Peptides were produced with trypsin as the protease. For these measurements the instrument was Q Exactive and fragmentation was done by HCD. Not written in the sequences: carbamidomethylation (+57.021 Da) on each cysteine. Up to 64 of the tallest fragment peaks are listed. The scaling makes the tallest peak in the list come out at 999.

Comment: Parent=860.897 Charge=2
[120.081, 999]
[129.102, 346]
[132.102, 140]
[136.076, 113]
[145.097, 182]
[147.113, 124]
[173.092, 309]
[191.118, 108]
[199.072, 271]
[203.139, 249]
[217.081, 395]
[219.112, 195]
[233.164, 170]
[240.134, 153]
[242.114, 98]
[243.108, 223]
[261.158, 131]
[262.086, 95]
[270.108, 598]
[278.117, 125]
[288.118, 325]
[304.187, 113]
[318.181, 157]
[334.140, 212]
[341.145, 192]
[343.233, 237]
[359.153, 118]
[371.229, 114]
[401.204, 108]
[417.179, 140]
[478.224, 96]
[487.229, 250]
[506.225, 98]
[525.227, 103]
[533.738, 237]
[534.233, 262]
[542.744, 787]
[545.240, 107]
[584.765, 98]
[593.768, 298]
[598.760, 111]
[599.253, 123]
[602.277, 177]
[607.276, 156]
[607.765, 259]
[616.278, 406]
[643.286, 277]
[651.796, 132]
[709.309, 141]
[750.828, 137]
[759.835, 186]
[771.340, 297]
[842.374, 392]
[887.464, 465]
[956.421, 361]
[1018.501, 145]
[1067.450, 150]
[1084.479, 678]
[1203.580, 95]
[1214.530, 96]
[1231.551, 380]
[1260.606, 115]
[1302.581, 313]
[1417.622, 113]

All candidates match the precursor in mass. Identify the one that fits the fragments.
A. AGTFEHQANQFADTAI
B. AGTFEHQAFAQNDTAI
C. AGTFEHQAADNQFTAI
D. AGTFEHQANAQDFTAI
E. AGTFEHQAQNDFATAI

Best fit: A
The b and y ion matches total 17 for A, 12 for B, 10 for C, 11 for D and 12 for E.

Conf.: confident, 98%
Peaks accounted for: 120.081 imm(F) | 542.744 b10^2+ | 1084.479 b10 | 270.108 internal-ADT-H2O | 616.278 b11^2+ | 217.081 internal-DT | 842.374 b8 | 1231.551 b11 | 956.421 b9 | 288.118 internal-ADT | 1302.581 b12 | 173.092 internal-TA | 771.340 b7 | 643.286 b6 | 199.072 internal-DT-H2O | 534.233 b10-NH3^2+ | 607.765 b11-NH3^2+ | 203.139 y2 | 533.738 b10-H2O^2+ | 243.108 internal-NQ | 334.140 internal-FAD | 219.112 internal-FA | 759.835 b14^2+ | 145.097 internal-TA-CO | 607.276 b11-H2O^2+ | 1067.450 b10-NH3 | 709.309 b13^2+ | 132.102 y1 | 750.828 b14-H2O^2+ | 651.796 b12^2+ | 359.153 internal-ADTA | 304.187 y3 | 1417.622 b13 | 401.204 y4-H2O | 191.118 internal-FA-CO | 506.225 b5 | 1214.530 b11-NH3